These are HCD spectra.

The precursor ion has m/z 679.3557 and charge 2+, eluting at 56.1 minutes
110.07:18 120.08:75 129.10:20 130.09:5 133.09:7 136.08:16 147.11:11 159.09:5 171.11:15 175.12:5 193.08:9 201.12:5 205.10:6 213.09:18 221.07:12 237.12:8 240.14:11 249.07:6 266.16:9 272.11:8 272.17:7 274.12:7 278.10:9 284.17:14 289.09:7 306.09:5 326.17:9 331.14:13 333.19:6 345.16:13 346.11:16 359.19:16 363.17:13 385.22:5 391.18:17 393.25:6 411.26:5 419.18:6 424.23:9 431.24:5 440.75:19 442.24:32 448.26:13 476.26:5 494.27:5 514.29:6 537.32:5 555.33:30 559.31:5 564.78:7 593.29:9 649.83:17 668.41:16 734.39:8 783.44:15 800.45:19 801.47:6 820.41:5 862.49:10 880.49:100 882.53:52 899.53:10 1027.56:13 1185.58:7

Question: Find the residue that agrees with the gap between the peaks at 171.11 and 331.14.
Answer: The peaks are 160.03 apart, matching cysteine (C) with carbamidomethylation with residue mass 160.03.

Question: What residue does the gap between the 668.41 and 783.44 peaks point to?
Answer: Spacing 115.03 -> aspartate (D), residue mass 115.03.

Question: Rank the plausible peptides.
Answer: LGC(cam)FPDIIGTHK, confident

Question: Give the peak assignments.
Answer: 110.07: imm(H), 120.08: imm(F), 129.10: y1-H2O, 130.09: y1-NH3, 147.11: y1, 171.11: b2, 213.09: int. PD, 266.16: y2-H2O, 284.17: y2, 326.17: int. PDI, 331.14: b3, 385.22: y3, 424.23: y4-H2O, 440.75: y8++, 442.24: y4, 514.29: y9++, 537.32: y5-H2O, 555.33: y5, 668.41: y6, 783.44: y7, 862.49: y8-H2O, 880.49: y8, 1027.56: y9